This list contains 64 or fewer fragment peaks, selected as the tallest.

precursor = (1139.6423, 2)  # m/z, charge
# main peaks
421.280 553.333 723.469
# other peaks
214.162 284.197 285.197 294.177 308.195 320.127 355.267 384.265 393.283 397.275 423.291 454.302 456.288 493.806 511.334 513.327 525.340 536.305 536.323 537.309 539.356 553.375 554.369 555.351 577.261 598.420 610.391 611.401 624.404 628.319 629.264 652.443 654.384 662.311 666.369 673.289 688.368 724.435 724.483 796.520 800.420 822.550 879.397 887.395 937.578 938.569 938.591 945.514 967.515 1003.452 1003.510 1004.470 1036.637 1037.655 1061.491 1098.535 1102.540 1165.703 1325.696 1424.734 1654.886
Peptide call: IVAVIGAVVDVQFDEGLPPILN (confidence 90%)
Formula: C106H172N24O31
Calculated mass: 2277.2620 Da
Precursor mass error: +3.5 ppm
Bond coverage: 10 of 21
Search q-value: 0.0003
Protein match: ATP synthase F(1) complex subunit beta, mitochondrial (ATP5F1B, P06576)
Location: 63-84
Neutral mass: 2277.270 Da
Cleavage: one end was not made by the enzyme
Stretches of unproven order: I1-A3, V4-G6, Q12-F13, D14-L17, P19-N22
Assigned peaks:
b3: 284.20
int(LPPI): 421.28
y4: 456.29
y5-NH3: 536.31
y5: 553.33
b6: 553.38
b7: 624.40
b8: 723.47
b9: 822.55
b10: 937.58
y9: 967.52
b11: 1036.64
y15: 1654.89

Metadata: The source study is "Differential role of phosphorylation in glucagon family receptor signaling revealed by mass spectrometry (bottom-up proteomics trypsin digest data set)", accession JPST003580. Sample: Homo sapiens. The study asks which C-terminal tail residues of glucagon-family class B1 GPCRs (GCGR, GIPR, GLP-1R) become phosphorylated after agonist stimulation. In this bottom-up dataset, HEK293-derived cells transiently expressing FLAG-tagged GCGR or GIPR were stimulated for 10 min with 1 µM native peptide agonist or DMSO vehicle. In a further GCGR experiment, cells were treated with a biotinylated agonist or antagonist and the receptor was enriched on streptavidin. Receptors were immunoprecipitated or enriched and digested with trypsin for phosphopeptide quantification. The sample: strain: FreeStyle 293-F; material: cells; treatment: vehicle (DMSO); time: 10 min. Proteins were subjected to digestion with trypsin.